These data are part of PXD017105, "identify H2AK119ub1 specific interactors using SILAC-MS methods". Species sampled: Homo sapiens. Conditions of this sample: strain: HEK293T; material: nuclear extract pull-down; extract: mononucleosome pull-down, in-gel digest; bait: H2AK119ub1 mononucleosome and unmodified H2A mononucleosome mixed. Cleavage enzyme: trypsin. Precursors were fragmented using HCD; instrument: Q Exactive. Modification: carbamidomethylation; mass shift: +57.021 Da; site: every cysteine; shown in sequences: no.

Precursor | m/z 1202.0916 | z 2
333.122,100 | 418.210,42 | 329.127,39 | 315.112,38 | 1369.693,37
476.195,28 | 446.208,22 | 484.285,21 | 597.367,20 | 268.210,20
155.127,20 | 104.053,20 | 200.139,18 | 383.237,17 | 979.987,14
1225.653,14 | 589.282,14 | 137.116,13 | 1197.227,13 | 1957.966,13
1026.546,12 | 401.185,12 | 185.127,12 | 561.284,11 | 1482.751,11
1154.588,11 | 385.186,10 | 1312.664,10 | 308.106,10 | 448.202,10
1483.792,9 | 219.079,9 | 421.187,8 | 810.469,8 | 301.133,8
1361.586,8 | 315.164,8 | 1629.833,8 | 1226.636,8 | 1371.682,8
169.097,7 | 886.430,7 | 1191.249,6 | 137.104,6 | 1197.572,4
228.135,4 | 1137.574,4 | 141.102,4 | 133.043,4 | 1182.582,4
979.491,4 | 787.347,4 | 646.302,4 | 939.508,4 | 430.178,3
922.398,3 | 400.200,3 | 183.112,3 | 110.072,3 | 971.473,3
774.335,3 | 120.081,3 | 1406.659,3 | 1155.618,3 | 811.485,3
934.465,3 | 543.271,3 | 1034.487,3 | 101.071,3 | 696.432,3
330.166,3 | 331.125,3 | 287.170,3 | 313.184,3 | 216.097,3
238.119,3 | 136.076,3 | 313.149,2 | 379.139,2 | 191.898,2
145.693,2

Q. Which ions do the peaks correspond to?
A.
101.071,immonium Q
104.053,immonium M
120.081,immonium F
133.043,immonium C(cam)
137.116,y1-18
141.102,int PA-28
155.127,y1
169.097,int PA
200.139,int NI-28
216.097,int QS
219.079,b2
228.135,int NI
268.210,y2
308.106,int CF
315.112,b3-18
315.164,int SNI
329.127,int PAC
330.166,int LTD
331.125,int SEN
333.122,b3
379.139,int ACF
383.237,y3
418.210,a4
421.187,int CFL
446.208,b4
476.195,int PACF
484.285,y4
589.282,int PACFL
597.367,y5
646.302,int PACFLG
696.432,y6
774.335,b7
810.469,y7
886.430,y16-18^2
939.508,y8
979.491,y18^2
1026.546,y9
1034.487,b9
1137.574,y10-17
1225.653,y11
1312.664,y12
1369.693,y13
1629.833,y15
1957.966,y18

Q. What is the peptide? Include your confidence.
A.
#1 MSNIPACFLGSAQSENVLTDIK(+8.01), 0.99

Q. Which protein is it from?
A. Bifunctional 3'-5' exonuclease/ATP-dependent helicase WRN (WRN, Q14191), residues 611 to 632.

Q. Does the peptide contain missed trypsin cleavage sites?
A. No missed sites.

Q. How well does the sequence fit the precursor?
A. Referenced to the computed m/z of 1202.0923, the error is -0.6 ppm.